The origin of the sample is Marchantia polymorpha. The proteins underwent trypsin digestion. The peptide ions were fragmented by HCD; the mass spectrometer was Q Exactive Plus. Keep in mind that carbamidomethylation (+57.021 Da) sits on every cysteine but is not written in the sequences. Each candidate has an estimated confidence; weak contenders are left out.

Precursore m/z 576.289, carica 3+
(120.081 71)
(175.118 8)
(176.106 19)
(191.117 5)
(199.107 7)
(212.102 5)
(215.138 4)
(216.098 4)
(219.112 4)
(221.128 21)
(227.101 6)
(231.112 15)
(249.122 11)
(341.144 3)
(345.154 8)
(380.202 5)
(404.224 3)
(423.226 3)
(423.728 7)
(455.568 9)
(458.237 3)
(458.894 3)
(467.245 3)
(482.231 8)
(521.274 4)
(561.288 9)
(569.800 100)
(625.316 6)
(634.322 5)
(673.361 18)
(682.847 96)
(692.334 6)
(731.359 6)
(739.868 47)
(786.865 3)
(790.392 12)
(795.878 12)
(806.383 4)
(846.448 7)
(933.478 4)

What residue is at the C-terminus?
Arginine [R].

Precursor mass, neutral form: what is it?
1725.845 Da; that is (m/z − 1.00728) times 3.

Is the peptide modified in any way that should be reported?
Negative.

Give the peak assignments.
569.800 [y11(2+)] | 682.847 [y13(2+)] | 120.081 [immonium F] | 739.868 [y14(2+)] | 221.128 [a2] | 673.361 [y7] | 231.112 [b2-H2O] | 790.392 [y15(2+)] | 249.122 [b2] | 561.288 [y11-NH3(2+)] | 455.568 [y13(3+)] | 175.118 [y1] | 345.154 [b3-H2O] | 199.107 [internal-PT] | 227.101 [internal-PE] | 731.359 [y14-NH3(2+)] | 692.334 [internal-PEPPRD] | 625.316 [y12-H2O(2+)] | 634.322 [y12(2+)] | 212.102 [internal-NP] | 521.274 [y10(2+)] | 216.098 [internal-TN] | 458.237 [y5-NH3] | 341.144 [internal-NPE] | 404.224 [y4]

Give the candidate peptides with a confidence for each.
* FTNPEPPRDPTAAASR, probability 99%